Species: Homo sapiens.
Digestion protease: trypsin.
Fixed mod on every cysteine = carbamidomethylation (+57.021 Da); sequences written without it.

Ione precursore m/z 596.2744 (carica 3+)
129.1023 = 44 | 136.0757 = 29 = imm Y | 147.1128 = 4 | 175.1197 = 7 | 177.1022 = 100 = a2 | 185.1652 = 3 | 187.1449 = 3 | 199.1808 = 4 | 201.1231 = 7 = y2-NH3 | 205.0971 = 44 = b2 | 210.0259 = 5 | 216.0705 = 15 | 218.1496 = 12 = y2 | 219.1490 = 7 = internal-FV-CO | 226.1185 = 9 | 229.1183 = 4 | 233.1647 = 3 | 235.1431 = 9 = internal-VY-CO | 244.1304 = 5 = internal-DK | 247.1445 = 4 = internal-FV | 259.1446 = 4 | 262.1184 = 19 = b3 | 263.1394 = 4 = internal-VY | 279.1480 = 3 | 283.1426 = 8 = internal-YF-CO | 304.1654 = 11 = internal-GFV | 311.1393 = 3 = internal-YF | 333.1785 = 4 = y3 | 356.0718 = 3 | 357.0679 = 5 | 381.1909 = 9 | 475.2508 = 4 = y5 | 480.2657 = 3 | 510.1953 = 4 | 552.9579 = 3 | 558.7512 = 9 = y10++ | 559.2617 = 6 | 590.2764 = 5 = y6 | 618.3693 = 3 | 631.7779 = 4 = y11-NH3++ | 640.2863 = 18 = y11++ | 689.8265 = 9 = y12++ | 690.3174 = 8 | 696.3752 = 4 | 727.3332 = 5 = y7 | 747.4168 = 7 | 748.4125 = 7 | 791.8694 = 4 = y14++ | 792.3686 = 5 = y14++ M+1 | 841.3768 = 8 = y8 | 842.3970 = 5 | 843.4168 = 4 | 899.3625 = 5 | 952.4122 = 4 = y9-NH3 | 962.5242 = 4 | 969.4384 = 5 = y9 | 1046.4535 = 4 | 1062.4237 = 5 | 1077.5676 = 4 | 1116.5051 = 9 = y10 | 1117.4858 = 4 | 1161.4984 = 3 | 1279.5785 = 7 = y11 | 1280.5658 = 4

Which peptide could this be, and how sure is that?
{"GFGFVYFQNHDAADKA": "probable, 90%"}